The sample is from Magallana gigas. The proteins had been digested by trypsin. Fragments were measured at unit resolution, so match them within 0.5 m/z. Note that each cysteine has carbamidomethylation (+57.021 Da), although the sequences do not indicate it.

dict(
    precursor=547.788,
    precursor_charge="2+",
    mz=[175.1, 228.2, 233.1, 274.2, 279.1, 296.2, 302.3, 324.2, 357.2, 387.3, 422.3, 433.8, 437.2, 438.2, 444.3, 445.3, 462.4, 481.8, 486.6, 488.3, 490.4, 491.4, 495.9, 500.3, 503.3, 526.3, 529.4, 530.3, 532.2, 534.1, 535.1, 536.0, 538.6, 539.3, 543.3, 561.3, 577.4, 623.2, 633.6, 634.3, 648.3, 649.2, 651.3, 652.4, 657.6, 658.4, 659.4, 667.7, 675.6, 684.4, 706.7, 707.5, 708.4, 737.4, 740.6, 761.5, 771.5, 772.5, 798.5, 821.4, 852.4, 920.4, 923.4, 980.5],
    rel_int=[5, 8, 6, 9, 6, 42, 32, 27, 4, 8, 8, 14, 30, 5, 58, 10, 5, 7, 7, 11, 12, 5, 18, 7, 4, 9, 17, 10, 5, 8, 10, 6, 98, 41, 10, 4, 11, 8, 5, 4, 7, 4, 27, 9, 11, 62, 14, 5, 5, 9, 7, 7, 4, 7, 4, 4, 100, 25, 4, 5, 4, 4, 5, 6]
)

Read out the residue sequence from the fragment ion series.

For the precursor at m/z 547.788 in charge state 2+, the neutral mass is 1093.561 Da.

y series, read from the C-terminus, beginning at water plus a proton (19.018):
y1 175.1: +156.1 = R
y2 274.2: +99.1 = V
y3 387.3: +113.1 = L/I
y4 444.3: +57.0 = G
y5 543.3: +99.0 = V
y6 658.4: +115.1 = D
y7 771.5: +113.1 = L/I
Beyond the last y ion, up to the whole peptide (MH+): 323.1 = perhaps C(+57.02) + Y, or H + W (order unknown)

b series read N-terminus first; origin at a proton (1.007):
b2 324.2: +323.2 = perhaps C(+57.02) + Y, or H + W (order unknown)
b3 437.2: +113.0 = L/I
b5 651.3: +214.1 = perhaps D + V, or L/I + T (order unknown)
b6 708.4: +57.1 = G
b7 821.4: +113.0 = L/I
b8 920.4: +99.0 = V
(MH+ - H2O) less the final b ion: 156.2 = R

Putting the steps together: [gap 323.2]LDVGLVR. This is not a full sequence. Leu and Ile weigh the same, so both are written L.

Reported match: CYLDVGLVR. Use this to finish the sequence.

The gap of 323.2 is C(cam)Y, calculated 323.094.
Its calculated mass is 1093.559 Da, and the precursor gives 1093.561.

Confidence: 0.99
Peaks accounted for: {"y7": 771.5, "parent-H2O²⁺": 538.6, "y6": 658.4, "y4": 444.3, "a2": 296.2, "b3": 437.2, "b2": 324.2, "b5": 651.3, "y7 13C": 772.5, "y6 13C": 659.4, "y5": 543.3, "y4 13C": 445.3, "y5-NH3": 526.3, "y2": 274.2, "b5 13C": 652.4, "y3": 387.3, "b7": 821.4, "b3 13C": 438.2, "y1": 175.1, "b8": 920.4, "b6": 708.4}